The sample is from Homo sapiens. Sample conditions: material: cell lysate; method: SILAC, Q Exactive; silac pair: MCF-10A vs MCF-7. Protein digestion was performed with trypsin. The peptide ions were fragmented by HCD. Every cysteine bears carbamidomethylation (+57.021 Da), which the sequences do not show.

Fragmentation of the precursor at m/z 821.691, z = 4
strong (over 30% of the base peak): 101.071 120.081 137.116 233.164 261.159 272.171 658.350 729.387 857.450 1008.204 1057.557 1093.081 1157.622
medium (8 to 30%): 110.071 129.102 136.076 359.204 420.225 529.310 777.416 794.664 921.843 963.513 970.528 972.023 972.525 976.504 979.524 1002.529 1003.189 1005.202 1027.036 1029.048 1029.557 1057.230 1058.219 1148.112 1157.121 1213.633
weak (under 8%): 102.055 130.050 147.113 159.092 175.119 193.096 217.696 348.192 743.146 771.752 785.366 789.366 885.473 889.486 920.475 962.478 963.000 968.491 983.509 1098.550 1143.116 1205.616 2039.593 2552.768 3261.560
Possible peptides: {"LFSGDVVLTARDVTRGQAAVQQ[+0.9840]LQAEGLSPR": "tentative", "LFSGDVVLTARDVTRGQAAVQQLQAEGLSPR picked at isotope +1": "tentative"}
Peak identities (top candidate): 101.071 [imm Q], 102.055 [imm E], 120.081 [imm F], 175.119 [y1], 233.164 [a2], 261.159 [b2], 272.171 [y2], 348.192 [b3], 359.204 [y3], 420.225 [y8-H2O++], 529.310 [y5], 658.350 [y6], 729.387 [y7], 857.450 [y8], 970.528 [y9], 979.524 [b19++], 1029.048 [b20++], 1029.557 [b20++ iso1], 1057.557 [y30+++], 1093.081 [b21++], 1157.622 [b22++]